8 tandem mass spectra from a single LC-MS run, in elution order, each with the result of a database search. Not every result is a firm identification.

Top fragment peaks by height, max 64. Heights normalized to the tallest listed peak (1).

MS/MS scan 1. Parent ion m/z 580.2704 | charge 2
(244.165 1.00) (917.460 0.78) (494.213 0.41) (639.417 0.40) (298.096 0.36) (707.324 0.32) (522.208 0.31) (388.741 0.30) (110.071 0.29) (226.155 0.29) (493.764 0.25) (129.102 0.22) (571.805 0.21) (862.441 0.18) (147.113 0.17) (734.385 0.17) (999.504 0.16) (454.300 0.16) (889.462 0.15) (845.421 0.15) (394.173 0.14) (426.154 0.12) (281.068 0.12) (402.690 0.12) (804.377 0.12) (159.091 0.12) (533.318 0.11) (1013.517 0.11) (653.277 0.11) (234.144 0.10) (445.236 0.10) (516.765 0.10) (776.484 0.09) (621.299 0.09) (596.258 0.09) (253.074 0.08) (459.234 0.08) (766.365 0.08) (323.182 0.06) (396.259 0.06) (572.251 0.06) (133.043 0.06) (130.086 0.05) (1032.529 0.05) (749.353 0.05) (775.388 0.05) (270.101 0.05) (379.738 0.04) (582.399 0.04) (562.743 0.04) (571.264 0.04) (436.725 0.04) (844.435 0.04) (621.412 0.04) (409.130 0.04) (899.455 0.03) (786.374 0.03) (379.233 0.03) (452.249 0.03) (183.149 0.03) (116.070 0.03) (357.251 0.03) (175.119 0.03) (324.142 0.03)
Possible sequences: none found

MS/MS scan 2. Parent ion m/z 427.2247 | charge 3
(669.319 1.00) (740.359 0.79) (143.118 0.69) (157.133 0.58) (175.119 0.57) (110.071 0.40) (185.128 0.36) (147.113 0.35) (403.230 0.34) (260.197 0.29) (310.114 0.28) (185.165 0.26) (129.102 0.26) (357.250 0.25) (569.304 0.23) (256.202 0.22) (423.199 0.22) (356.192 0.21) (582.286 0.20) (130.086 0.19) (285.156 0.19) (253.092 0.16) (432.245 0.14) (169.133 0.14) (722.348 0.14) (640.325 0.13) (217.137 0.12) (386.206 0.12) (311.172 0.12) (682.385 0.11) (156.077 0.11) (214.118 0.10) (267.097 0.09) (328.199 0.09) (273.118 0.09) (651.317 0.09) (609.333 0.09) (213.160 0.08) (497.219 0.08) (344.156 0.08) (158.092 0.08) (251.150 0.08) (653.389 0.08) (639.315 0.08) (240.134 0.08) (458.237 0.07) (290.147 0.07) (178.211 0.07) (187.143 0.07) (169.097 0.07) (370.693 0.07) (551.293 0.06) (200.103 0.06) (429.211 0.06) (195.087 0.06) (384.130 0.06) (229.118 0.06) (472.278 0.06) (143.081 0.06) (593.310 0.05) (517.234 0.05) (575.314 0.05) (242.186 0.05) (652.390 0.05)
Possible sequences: unknown

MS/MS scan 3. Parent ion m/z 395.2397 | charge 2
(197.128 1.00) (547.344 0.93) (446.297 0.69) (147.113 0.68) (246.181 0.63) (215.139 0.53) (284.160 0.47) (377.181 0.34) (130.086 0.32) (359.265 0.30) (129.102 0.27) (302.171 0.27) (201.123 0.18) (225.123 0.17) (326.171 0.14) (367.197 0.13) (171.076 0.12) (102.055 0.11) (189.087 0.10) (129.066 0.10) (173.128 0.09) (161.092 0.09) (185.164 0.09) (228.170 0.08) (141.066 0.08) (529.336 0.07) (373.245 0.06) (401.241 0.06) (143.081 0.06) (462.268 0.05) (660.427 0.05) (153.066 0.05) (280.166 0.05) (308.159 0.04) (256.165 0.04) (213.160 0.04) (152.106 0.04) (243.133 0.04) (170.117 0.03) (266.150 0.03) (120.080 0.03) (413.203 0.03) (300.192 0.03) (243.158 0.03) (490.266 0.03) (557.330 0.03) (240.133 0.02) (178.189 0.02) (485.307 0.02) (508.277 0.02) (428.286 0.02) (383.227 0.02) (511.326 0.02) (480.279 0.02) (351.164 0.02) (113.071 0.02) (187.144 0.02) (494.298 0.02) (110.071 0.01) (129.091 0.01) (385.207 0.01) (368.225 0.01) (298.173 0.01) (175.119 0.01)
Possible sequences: {"ELTSLVK": "confident"}
Fragment assignments:
(197.128 1.00)[?] (547.344 0.93)[y5] (446.297 0.69)[y4] (147.113 0.68)[y1] (246.181 0.63)[y2] (215.139 0.53)[a2] (284.160 0.47)[int. LTS-H2O] (377.181 0.34)[?] (130.086 0.32)[y1-NH3] (359.265 0.30)[y3] (129.102 0.27)[y1-H2O] (302.171 0.27)[int. LTS] (201.123 0.18)[int. SL] (225.123 0.17)[b2-H2O] (326.171 0.14)[b3-H2O] (367.197 0.13)[?] (171.076 0.12)[int. TS-H2O] (102.055 0.11)[a1] (189.087 0.10)[int. TS] (129.066 0.10)[?] (173.128 0.09)[int. SL-CO] (161.092 0.09)[int. TS-CO] (185.164 0.09)[int. LV-CO] (228.170 0.08)[y2-H2O] (141.066 0.08)[?] (529.336 0.07)[y5-H2O] (373.245 0.06)[?] (401.241 0.06)[int. TSLV] (143.081 0.06)[?] (462.268 0.05)[?] (660.427 0.05)[y6] (153.066 0.05)[?] (280.166 0.05)[?] (308.159 0.04)[?] (256.165 0.04)[?] (213.160 0.04)[int. LV] (152.106 0.04)[?] (243.133 0.04)[b2] (170.117 0.03)[?] (266.150 0.03)[?] (120.080 0.03)[?] (413.203 0.03)[b4-H2O] (300.192 0.03)[int. SLV] (243.158 0.03)[?] (490.266 0.03)[?] (557.330 0.03)[?] (240.133 0.02)[?] (178.189 0.02)[?] (485.307 0.02)[?] (508.277 0.02)[?] (428.286 0.02)[y4-H2O] (383.227 0.02)[?] (511.326 0.02)[?] (480.279 0.02)[?] (351.164 0.02)[?] (113.071 0.02)[?] (187.144 0.02)[?] (494.298 0.02)[?] (110.071 0.01)[?] (129.091 0.01)[?] (385.207 0.01)[?] (368.225 0.01)[?] (298.173 0.01)[?] (175.119 0.01)[?]

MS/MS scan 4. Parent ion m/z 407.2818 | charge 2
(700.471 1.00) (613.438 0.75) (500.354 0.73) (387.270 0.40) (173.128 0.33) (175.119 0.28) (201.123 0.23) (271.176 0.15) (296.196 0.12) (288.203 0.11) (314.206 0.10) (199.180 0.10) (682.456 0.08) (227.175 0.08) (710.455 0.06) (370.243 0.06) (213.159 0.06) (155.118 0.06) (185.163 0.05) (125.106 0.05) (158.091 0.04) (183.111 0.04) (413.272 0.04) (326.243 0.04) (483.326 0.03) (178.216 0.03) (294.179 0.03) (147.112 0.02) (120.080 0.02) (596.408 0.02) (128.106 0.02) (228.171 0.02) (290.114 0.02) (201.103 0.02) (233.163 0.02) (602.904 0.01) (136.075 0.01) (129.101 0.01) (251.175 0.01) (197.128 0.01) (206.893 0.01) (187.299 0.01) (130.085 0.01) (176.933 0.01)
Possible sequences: {"LSLLVLR": "fairly confident"}
Fragment assignments:
(700.471 1.00)[y6] (613.438 0.75)[y5] (500.354 0.73)[y4] (387.270 0.40)[y3] (173.128 0.33)[a2] (175.119 0.28)[y1] (201.123 0.23)[b2] (271.176 0.15)[y2-NH3] (296.196 0.12)[b3-H2O] (288.203 0.11)[y2] (314.206 0.10)[b3] (199.180 0.10)[int. LL-CO] (682.456 0.08)[y6-H2O] (227.175 0.08)[int. LL] (710.455 0.06)[?] (370.243 0.06)[y3-NH3] (213.159 0.06)[int. LV] (155.118 0.06)[?] (185.163 0.05)[int. LV-CO] (125.106 0.05)[?] (158.091 0.04)[y1-NH3] (183.111 0.04)[b2-H2O] (413.272 0.04)[int. SLLV] (326.243 0.04)[int. LLV] (483.326 0.03)[y4-NH3] (178.216 0.03)[?] (294.179 0.03)[?] (147.112 0.02)[?] (120.080 0.02)[?] (596.408 0.02)[y5-NH3] (128.106 0.02)[?] (228.171 0.02)[?] (290.114 0.02)[?] (201.103 0.02)[?] (233.163 0.02)[?] (602.904 0.01)[?] (136.075 0.01)[?] (129.101 0.01)[?] (251.175 0.01)[?] (197.128 0.01)[?] (206.893 0.01)[?] (187.299 0.01)[?] (130.085 0.01)[?] (176.933 0.01)[?]

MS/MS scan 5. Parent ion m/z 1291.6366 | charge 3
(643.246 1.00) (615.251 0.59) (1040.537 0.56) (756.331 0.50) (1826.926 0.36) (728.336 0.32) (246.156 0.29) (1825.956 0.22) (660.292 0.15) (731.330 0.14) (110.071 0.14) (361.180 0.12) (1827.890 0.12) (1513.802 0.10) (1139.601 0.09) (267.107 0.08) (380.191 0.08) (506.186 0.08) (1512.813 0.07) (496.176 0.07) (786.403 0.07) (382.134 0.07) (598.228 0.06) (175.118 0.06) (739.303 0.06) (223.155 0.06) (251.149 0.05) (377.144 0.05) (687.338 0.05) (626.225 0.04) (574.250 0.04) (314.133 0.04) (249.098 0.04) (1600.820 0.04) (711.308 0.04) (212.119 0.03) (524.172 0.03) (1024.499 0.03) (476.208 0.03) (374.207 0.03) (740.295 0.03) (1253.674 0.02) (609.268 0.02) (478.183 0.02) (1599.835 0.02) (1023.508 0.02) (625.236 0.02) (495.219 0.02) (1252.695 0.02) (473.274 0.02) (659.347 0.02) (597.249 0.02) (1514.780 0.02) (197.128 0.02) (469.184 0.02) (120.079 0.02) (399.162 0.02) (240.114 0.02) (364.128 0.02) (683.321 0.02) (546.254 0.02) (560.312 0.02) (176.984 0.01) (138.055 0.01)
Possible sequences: no peptide assigned

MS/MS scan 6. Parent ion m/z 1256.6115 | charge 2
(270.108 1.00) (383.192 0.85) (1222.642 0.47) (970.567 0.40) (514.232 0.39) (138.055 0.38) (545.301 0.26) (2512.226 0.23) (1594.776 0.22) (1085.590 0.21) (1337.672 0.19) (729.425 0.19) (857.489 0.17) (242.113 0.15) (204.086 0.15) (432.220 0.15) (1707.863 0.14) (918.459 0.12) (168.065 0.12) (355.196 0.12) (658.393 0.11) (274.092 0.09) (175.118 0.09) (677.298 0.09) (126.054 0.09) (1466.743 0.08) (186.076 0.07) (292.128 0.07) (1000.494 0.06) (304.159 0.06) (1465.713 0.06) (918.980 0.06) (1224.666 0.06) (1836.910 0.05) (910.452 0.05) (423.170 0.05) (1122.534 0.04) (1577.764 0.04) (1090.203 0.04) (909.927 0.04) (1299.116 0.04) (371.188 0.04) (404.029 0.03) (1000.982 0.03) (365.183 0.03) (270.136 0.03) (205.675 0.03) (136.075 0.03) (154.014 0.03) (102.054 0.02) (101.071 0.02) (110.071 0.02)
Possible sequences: unknown

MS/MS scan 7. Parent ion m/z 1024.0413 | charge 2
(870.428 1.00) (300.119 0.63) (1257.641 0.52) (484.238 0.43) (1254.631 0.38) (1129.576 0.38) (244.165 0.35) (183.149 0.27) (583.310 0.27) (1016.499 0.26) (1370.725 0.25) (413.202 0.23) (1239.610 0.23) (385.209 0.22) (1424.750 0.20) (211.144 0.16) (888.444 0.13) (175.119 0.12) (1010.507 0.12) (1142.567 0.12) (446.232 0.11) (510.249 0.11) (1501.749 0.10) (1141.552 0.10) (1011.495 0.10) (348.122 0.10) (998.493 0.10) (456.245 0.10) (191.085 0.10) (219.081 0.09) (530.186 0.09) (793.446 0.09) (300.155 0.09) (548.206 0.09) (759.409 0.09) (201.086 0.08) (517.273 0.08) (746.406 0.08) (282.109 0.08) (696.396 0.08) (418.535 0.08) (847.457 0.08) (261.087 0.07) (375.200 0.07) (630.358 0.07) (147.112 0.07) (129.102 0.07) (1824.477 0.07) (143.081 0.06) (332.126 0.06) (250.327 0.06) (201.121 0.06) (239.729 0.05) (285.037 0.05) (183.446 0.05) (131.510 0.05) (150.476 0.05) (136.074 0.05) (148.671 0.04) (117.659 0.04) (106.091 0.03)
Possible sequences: none found

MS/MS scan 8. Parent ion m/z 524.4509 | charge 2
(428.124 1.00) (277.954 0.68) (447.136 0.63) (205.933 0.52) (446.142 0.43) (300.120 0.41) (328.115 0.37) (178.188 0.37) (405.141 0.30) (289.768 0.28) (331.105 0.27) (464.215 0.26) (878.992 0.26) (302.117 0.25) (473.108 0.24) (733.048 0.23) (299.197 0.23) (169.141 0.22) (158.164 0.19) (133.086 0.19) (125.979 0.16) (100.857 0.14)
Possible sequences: no confident match

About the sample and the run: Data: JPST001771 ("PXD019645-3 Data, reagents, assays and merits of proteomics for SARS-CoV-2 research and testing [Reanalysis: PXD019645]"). Conditions of this sample: material: cells. The digesting enzyme was trypsin. MS used: Orbitrap Fusion Lumos.